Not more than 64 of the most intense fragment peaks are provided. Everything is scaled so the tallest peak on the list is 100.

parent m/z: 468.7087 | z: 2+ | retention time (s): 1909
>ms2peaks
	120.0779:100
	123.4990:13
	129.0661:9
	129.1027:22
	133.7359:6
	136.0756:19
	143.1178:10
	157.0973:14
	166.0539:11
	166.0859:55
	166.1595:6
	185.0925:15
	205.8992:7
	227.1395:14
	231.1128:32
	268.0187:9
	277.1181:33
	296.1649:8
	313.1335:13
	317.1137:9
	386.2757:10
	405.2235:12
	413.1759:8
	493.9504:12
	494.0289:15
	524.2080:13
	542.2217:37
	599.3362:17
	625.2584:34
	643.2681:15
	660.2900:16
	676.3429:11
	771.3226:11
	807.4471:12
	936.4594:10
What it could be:
1) SPNGGETQF | secure
Mods: none
Chemical formula: C39H57N11O16
Mass error: +4.7 ppm
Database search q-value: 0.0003
Assignments:
F immonium 120.0779
a2 157.0973
y1 166.0859
b2 185.0925
y2-NH3 277.1181
b5 413.1759
b6-H2O 524.2080
b6 542.2217
b7-H2O 625.2584
b7 643.2681
b8 771.3226

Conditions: Taxonomy: Homo sapiens. Cryomilled cell lysis, HLA-I immunoaffinity purification with W6/32, acid elution, RP-HPLC fractionation pooled into 9 pools, iRT peptides spiked; DDA LC-MS/MS on Q Exactive Plus. Sample details: strain: C1R.B*35:01; material: B-lymphoblastoid cells; genotype: transfected with HLA-B*35:01; treatment: uninfected; extract: HLA class I peptides immunopurified with W6/32 antibody; fraction: pool 8. Note that the peptides were measured with no protease digestion.